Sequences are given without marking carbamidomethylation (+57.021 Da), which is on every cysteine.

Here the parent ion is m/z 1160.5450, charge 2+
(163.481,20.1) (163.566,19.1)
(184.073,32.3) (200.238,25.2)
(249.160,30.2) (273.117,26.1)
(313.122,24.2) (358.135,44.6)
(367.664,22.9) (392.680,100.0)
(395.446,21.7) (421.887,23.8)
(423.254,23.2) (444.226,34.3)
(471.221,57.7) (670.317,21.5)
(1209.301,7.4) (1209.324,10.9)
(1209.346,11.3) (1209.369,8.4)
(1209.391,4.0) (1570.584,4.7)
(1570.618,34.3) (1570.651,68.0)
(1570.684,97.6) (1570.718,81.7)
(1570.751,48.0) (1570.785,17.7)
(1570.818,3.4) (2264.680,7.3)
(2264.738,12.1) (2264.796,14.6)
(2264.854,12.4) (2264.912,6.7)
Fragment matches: b4 (471.221) | b3 (358.135) | y2 (313.122) | b6 (670.317)
Proposed sequence: NDQLQALFTESEFVNSALYM
Confidence: 60%

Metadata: The specimen is from Schistosoma mansoni. Experimental condition: material: esophageal fragment; time: adult, 45 days after mouse infection. Proteolysis was carried out with trypsin.